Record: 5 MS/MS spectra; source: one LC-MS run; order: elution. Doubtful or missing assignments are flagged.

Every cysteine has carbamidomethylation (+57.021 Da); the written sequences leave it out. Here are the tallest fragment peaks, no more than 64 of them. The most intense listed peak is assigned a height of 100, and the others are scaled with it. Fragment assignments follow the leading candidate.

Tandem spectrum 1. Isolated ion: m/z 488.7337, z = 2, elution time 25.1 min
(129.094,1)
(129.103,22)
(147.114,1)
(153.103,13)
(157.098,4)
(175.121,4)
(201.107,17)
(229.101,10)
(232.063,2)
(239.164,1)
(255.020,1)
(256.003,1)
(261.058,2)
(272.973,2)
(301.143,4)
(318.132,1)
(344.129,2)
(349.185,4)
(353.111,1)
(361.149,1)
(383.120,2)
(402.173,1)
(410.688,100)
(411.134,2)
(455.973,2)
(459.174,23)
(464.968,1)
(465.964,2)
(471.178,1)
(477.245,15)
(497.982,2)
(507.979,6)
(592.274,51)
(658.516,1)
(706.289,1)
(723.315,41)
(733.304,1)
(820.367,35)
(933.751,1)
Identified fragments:
* 175.121 = y1 +R
* 349.185 = y3 +SS
* 477.245 = y4 +Q
* 592.274 = y5 +D
* 723.315 = y6 +M
* 820.367 = y7 +P
* 410.688 = y7(2+)
* 157.098 = b2 +GV
* 706.289 = y6-NH3
* 402.173 = y7-NH3(2+)
* 129.103 = a2
* 201.107 = int. PM-CO
* 229.101 = int. PM
* 344.129 = int. PMD
Peptide call: GVPMDQSSR 0.99
Source protein: Type II inositol 1,4,5-trisphosphate 5-phosphatase (INPP5B, P32019)

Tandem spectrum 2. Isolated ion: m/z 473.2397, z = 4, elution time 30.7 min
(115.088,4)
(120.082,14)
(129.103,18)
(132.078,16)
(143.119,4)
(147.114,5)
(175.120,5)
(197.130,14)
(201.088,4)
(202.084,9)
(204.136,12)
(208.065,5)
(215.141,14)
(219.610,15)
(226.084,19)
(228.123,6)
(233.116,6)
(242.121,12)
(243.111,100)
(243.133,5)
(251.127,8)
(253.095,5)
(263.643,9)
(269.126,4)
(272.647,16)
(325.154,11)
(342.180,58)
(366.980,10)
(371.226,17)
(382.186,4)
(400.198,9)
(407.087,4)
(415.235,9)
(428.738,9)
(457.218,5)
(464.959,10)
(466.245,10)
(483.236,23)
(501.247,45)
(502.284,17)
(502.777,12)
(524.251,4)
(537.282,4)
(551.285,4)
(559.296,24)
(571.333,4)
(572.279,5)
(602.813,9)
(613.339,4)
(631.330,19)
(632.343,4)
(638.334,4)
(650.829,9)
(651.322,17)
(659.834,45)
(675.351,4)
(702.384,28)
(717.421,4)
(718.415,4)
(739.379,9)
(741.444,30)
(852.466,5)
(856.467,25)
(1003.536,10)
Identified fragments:
* 147.114 = y1 +K
* 204.136 = y2 +G
* 415.235 = y4 +PN
* 571.333 = y5 +R
* 741.444 = y7 +GL
* 371.226 = y7(2+)
* 856.467 = y8 +D
* 428.738 = y8(2+)
* 1003.536 = y9 +F
* 559.296 = y10(2+) +N
* 602.813 = y11(2+) +S
* 631.330 = y12(2+) +G
* 659.834 = y13(2+) +G
* 400.198 = b3 +ERN
* 501.247 = b4 +T
* 251.127 = b4(2+)
* 572.279 = b5 +A
* 129.103 = y1-H2O
* 650.829 = y13-H2O(2+)
* 651.322 = y13-NH3(2+)
* 269.126 = b2-NH3
* 382.186 = b3-H2O
* 483.236 = b4-H2O
* 242.121 = b4-H2O(2+)
* 202.084 = int. SN
* 120.082 = F immonium
Peptide call: ERNTAGGSNFDGLRPNGK 0.99
Source protein: Type II inositol 1,4,5-trisphosphate 5-phosphatase (INPP5B, P32019)

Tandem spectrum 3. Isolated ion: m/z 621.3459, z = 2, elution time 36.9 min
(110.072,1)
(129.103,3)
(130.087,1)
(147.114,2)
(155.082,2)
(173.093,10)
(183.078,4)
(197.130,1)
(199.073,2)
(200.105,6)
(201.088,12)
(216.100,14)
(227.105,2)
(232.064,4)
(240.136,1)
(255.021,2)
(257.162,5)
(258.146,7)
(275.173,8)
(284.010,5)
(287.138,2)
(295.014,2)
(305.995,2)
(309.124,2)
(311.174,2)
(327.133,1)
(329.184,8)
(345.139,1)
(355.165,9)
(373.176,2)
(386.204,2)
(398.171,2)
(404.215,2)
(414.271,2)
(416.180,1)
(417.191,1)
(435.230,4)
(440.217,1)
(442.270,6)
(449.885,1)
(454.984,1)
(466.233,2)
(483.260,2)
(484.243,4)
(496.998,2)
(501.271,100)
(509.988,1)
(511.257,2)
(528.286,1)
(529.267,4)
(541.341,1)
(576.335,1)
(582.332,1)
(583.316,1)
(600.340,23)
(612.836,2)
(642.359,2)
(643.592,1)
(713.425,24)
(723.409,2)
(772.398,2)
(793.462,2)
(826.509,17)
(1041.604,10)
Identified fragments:
* 147.114 = y1 +K
* 275.173 = y2 +Q
* 404.215 = y3 +E
* 501.271 = y4 +P
* 600.340 = y5 +V
* 713.425 = y6 +L
* 826.509 = y7 +L
* 1041.604 = y9 +SQ
* 201.088 = b2 +AQ(deam)
* 416.180 = b4 +SQ
* 529.267 = b5 +L
* 129.103 = y1-H2O
* 130.087 = y1-NH3
* 257.162 = y2-H2O
* 258.146 = y2-NH3
* 386.204 = y3-H2O
* 483.260 = y4-H2O
* 484.243 = y4-NH3
* 582.332 = y5-H2O
* 583.316 = y5-NH3
* 183.078 = b2-H2O
* 398.171 = b4-H2O
* 511.257 = b5-H2O
* 723.409 = b7-H2O
* 173.093 = a2
* 612.836 = precursor-NH3(2+)
* 197.130 = int. VP
* 216.100 = int. SQ
* 227.105 = int. PE
* 311.174 = int. SQL-H2O
* 329.184 = int. SQL
* 355.165 = int. PEQ
* 442.270 = int. SQLL
Peptide call: AQ(deam)SQLLVPEQK 0.75; alternatively AQSQ(deam)LLVPEQK 0.20
Source protein: Inositol polyphosphate 5-phosphatase OCRL (OCRL, Q01968)

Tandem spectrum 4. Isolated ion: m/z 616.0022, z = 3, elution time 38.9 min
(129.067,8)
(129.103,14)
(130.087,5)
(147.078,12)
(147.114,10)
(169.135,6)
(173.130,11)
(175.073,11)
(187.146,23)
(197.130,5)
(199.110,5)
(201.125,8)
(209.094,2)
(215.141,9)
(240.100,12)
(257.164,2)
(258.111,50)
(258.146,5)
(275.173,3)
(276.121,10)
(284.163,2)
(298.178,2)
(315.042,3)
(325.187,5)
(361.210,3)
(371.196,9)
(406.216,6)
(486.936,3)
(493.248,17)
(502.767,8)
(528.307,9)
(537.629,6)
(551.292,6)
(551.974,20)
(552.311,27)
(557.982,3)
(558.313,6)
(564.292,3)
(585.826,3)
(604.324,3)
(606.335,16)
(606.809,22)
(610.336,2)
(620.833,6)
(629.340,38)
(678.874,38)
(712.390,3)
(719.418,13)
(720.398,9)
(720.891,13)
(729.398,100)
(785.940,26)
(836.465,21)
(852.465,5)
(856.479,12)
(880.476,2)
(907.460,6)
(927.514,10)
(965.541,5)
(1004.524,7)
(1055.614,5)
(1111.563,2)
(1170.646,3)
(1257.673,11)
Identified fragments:
* 147.114 = y1 +K
* 275.173 = y2 +Q
* 406.216 = y3 +M
* 493.248 = y4 +S
* 606.335 = y5 +L
* 719.418 = y6 +I
* 856.479 = y7 +H
* 927.514 = y8 +A
* 1055.614 = y9 +K
* 528.307 = y9(2+)
* 1170.646 = y10 +D
* 585.826 = y10(2+)
* 1257.673 = y11 +S
* 629.340 = y11(2+)
* 678.874 = y12(2+) +V
* 729.398 = y13(2+) +T
* 785.940 = y14(2+) +I
* 836.465 = y15(2+) +T
* 557.982 = y15(3+)
* 175.073 = b2 +SS
* 276.121 = b3 +T
* 564.292 = b11(2+)
* 620.833 = b12(2+) +I
* 720.891 = b14(2+) +LS
* 129.103 = y1-H2O
* 130.087 = y1-NH3
* 257.164 = y2-H2O
* 258.146 = y2-NH3
* 720.398 = y13-H2O(2+)
* 258.111 = b3-H2O
* 371.196 = b4-H2O
* 147.078 = a2
* 173.130 = int. TV-CO
* 187.146 = int. TI-CO
* 197.130 = int. TI-H2O
* 201.125 = int. TV
* 215.141 = int. TI
Peptide call: SSTITVSDKAHILSMQK 0.99
Source protein: Type II inositol 1,4,5-trisphosphate 5-phosphatase (INPP5B, P32019)

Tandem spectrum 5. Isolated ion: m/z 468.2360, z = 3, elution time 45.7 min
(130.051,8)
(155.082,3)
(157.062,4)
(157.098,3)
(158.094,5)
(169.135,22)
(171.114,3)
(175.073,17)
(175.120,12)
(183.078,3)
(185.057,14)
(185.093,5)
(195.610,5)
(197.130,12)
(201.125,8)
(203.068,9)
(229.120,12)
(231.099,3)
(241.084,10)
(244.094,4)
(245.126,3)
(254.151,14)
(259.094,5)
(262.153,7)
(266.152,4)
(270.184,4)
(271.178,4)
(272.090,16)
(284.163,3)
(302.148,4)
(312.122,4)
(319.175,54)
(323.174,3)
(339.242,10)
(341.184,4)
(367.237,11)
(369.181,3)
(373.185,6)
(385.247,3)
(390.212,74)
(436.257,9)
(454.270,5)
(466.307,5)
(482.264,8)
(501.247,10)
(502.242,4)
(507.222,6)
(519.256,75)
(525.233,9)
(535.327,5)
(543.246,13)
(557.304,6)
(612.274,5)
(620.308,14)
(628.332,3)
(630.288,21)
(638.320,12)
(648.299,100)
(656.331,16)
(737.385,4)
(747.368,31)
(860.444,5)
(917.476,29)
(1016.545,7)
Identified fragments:
* 175.120 = y1 +R
* 262.153 = y2 +S
* 319.175 = y3 +G
* 390.212 = y4 +A
* 195.610 = y4(2+)
* 519.256 = y5 +E
* 648.299 = y6 +E
* 747.368 = y7 +V
* 917.476 = y9 +GL
* 1016.545 = y10 +V
* 557.304 = y11(2+) +P
* 203.068 = b2 +DS
* 543.246 = b6
* 656.331 = b7 +L
* 158.094 = y1-NH3
* 245.126 = y2-NH3
* 302.148 = y3-NH3
* 373.185 = y4-NH3
* 501.247 = y5-H2O
* 630.288 = y6-H2O
* 185.057 = b2-H2O
* 272.090 = b3-H2O
* 525.233 = b6-H2O
* 638.320 = b7-H2O
* 737.385 = b8-H2O
* 175.073 = a2
* 628.332 = a7
* 157.098 = int. VG
* 169.135 = int. PV-CO
* 171.114 = int. GL
* 185.093 = int. SP
* 197.130 = int. PV
* 201.125 = int. VE-CO
* 229.120 = int. VE
* 231.099 = int. EE-CO
* 241.084 = int. EE-H2O
* 254.151 = int. PVG
* 259.094 = int. EE
* 266.152 = int. SPV-H2O
* 270.184 = int. VGL
* 284.163 = int. SPV
* 341.184 = int. SPVG
* 367.237 = int. PVGL
* 466.307 = int. PVGLV
Peptide call: DSSPVGLVEEAGSR 0.99
Source protein: Sesquipedalian-2 (PHETA2, Q6ICB4)

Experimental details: Taxonomy: Homo sapiens. Digested with trypsin. Ions fragmented via HCD.